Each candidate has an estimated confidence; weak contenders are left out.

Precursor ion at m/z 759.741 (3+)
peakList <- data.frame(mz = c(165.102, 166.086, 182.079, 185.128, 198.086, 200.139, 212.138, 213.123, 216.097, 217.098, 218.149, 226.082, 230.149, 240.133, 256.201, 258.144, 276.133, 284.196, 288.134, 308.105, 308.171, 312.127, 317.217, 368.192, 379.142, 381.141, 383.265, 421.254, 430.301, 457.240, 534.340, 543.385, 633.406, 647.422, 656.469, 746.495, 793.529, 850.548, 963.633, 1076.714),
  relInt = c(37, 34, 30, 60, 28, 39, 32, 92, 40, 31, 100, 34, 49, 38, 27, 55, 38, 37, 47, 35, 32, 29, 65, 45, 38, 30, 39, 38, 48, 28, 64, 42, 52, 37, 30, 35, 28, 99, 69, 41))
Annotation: 218.149: y2 +AK | 317.217: y3 +V | 430.301: y4 +L | 543.385: y5 +L | 656.469: y6 +L | 793.529: y7 +H | 850.548: y8 +G | 963.633: y9 +L | 1076.714: y10 +L | 258.144: b2 +(+57.02)-IS | 457.240: b4 +QA | 200.139: y2-H2O | 240.133: b2-H2O | 368.192: b3-H2O | 230.149: a2 | 198.086: internal SQ-H2O | 216.097: internal SQ | 284.196: internal LLG | 308.171: internal LGH | 421.254: internal LLGH
Hits:
  (+57.02)-ISQAEEDDQQLLGHLLLVAK (0.75)
  another sequence or form (0.25)

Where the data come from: The sample: genotype: wild type. Digested with trypsin. Fragment ions were generated by HCD.